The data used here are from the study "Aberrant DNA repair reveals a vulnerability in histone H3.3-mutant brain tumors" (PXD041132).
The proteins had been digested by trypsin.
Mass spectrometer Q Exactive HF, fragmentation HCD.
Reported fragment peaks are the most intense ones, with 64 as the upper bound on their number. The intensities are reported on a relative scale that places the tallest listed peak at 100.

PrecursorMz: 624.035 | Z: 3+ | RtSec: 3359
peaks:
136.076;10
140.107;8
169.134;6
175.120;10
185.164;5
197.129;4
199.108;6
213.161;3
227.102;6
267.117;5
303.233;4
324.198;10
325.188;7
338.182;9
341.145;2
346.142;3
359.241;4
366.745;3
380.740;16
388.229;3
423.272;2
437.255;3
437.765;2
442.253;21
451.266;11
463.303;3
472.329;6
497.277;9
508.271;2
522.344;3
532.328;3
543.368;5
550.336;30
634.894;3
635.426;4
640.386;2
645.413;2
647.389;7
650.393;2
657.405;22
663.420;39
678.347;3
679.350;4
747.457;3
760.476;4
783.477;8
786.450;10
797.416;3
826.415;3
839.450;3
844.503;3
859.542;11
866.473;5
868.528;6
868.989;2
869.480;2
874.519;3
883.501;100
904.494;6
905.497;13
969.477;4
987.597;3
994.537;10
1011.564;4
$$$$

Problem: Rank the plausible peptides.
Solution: ISHLVLPVQPENALK(+56.03)R 90%

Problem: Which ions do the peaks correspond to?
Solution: 175.120 = y1+; 359.241 = y2+; 472.329 = y3+; 543.368 = y4+; 657.405 = y5+; 786.450 = y6+; 883.501 = y7+; 442.253 = y7++; 1011.564 = y8+; 338.182 = b3+; 451.266 = b4+; 550.336 = b5+; 663.420 = b6+; 760.476 = b7+; 380.740 = b7++; 859.542 = b8+; 987.597 = b9+; 640.386 = y5-NH3+; 866.473 = y7-NH3+; 994.537 = y8-NH3+; 497.277 = y8-H2O++; 532.328 = b5-H2O+; 645.413 = b6-H2O+; 423.272 = a4+; 522.344 = a5+; 635.426 = a6+; 169.134 = internal-PV-CO; 185.164 = internal-LV-CO; 197.129 = internal-PV; 199.108 = internal-PE-CO; 213.161 = internal-LV; 227.102 = internal-PE; 325.188 = internal-PVQ; 341.145 = internal-PEN; 463.303 = internal-HLVL

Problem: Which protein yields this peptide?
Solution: Torsin-1A-interacting protein 1 (TOR1AIP1, Q5JTV8), residues 564 to 579.

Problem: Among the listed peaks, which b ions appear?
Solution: b3, b4, b5, b6, b7, b8 and b9.

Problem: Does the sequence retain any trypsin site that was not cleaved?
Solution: Zero missed sites.